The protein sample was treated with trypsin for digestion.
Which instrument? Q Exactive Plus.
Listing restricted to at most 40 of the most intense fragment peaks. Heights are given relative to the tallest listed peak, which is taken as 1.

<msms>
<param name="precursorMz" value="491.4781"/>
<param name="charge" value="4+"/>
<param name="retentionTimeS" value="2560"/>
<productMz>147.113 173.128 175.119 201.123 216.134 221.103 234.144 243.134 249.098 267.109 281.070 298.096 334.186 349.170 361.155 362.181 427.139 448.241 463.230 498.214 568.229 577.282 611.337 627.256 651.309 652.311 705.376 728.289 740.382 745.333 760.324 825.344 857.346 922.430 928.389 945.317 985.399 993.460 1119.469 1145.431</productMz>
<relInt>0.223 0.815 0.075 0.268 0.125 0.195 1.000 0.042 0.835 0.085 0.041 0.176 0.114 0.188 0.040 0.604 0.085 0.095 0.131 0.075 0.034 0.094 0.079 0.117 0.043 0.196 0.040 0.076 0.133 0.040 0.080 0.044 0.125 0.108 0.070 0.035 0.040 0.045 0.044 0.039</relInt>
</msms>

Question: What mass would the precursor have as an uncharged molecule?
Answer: Computed: 1961.883 Da. Method: (m/z − 1.00728) × 4.

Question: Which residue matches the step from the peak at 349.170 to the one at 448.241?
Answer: Observed 99.071, residue mass 99.068, matched to valine (V).

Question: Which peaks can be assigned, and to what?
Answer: 147.11 = y1 +K, 234.14 = y2 +S, 349.17 = y3 +N(deam), 448.24 = y4 +V, 577.28 = y5 +E, 705.38 = y6 +K, 922.43 = y8 +GC(cam), 993.46 = y9 +A, 745.33 = y13²⁺, 825.34 = y14²⁺ +C(cam), 201.12 = b2 +IS, 216.13 = y2-H2O, 173.13 = a2, 249.10 = internal HE-H2O, 267.11 = internal HE, 298.10 = internal C(cam)H, 361.16 = internal SIC(cam), 427.14 = internal C(cam)HE, 498.21 = internal SIC(cam)H

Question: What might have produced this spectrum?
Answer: ISIC(cam)HETEAGC(cam)KEVN(deam)SK
Estimated probability: 99%
Other candidates: none found